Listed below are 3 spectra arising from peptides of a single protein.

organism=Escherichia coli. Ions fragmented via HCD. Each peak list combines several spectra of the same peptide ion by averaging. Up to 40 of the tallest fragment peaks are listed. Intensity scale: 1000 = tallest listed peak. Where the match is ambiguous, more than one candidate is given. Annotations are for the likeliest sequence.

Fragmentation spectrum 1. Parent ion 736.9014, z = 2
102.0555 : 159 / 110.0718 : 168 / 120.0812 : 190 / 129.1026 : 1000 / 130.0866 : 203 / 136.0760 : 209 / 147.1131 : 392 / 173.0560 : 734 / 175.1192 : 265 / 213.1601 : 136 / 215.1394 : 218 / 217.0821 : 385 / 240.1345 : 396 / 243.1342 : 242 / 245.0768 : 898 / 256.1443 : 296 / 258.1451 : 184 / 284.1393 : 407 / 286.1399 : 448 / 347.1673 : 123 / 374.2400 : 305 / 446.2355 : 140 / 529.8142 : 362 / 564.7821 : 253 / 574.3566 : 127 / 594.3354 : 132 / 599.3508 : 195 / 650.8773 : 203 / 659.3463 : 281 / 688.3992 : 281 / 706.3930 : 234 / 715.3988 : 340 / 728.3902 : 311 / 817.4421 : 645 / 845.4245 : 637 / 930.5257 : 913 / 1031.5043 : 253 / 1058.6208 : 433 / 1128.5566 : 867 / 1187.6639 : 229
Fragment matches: 102.0555 Imm-E, 129.1026 y1-H2O, 130.0866 y1-NH3, 147.1131 y1, 173.0560 b1, 215.1394 internal-LE-CO, 243.1342 internal-LE, 258.1451 a2, 286.1399 b2, 374.2400 y4, 529.8142 y10²⁺, 574.3566 y6, 594.3354 y11²⁺, 650.8773 y12²⁺, 688.3992 y7, 728.3902 parent-NH3²⁺, 817.4421 y8, 930.5257 y9, 1058.6208 y10, 1187.6639 y11
Potential peptides: {"[Carbamyl]-ELEKLENSLGGIK": 0.99}

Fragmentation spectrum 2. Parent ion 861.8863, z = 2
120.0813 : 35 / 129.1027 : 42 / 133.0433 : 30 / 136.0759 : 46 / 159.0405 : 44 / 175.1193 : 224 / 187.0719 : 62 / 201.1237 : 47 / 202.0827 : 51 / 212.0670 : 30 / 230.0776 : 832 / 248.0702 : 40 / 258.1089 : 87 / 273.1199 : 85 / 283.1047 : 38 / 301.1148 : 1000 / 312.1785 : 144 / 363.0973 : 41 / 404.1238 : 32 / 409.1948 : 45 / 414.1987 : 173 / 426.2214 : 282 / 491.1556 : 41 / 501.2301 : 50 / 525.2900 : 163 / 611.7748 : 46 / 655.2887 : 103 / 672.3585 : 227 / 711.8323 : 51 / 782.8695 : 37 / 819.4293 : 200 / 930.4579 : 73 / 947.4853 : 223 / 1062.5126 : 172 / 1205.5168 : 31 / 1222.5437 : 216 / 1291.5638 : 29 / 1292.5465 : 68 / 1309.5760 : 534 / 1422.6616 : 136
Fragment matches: 120.0813 Imm-F, 133.0433 Imm-C(cam), 159.0405 b1, 175.1193 y1, 201.1237 internal-LS, 202.0827 a2, 212.0670 b2-H2O, 230.0776 b2, 248.0702 internal-SC[Carbamidomethyl], 273.1199 a3, 283.1047 b3-H2O, 301.1148 b3, 312.1785 y2, 363.0973 internal-SC[Carbamidomethyl]D, 404.1238 internal-C[Carbamidomethyl]DQ, 409.1948 y3-NH3, 414.1987 b4, 426.2214 y3, 491.1556 internal-SC[Carbamidomethyl]DQ, 501.2301 b5, 525.2900 y4, 611.7748 y9²⁺, 655.2887 y10²⁺, 672.3585 y5, 711.8323 y11²⁺, 782.8695 y13²⁺, 819.4293 y6, 930.4579 y7-NH3, 947.4853 y7, 1062.5126 y8, 1205.5168 y9-NH3, 1222.5437 y9, 1291.5638 y10-H2O, 1292.5465 y10-NH3, 1309.5760 y10, 1422.6616 y11
Potential peptides: {"[Carbamyl]-DAALSC[Carbamidomethyl]DQFFVNHR": 0.99}

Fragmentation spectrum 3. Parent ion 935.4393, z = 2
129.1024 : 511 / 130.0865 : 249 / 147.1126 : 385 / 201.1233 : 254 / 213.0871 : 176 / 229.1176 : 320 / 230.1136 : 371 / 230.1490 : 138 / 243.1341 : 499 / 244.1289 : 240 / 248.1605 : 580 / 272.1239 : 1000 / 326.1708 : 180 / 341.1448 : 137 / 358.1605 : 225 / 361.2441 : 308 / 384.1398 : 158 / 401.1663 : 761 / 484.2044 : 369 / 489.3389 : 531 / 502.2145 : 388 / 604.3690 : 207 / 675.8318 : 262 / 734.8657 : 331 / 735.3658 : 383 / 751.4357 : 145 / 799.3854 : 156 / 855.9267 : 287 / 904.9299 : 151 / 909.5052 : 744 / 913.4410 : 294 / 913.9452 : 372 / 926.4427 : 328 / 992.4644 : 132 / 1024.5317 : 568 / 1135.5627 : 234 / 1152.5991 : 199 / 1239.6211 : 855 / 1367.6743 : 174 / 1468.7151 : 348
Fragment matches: 129.1024 y1-H2O, 130.0865 y1-NH3, 147.1126 y1, 230.1136 internal-TQ, 230.1490 y2-H2O, 243.1341 internal-LE, 244.1289 internal-DK, 248.1605 y2, 361.2441 y3, 384.1398 b3-H2O, 489.3389 y4, 604.3690 y5, 675.8318 y12-NH3²⁺, 734.8657 y13²⁺, 735.3658 y13²⁺ M+1, 751.4357 y6, 799.3854 y14²⁺, 855.9267 y15²⁺, 909.5052 y8, 926.4427 parent-H2O²⁺, 1024.5317 y9, 1135.5627 y10-NH3, 1152.5991 y10, 1239.6211 y11, 1367.6743 y12, 1468.7151 y13
Potential peptides: {"D[Carboxy]LETQSQDGTFDKLTK": 0.99}

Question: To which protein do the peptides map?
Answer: Small ribosomal subunit protein uS2 (rpsB, P0A7V0).

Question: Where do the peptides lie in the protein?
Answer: DAALSCDQFFVNHR (82-95), DLETQSQDGTFDKLTK (116-131), ELEKLENSLGGIK (140-152).

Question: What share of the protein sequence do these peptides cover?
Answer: Covered residues: 43/241 (18%).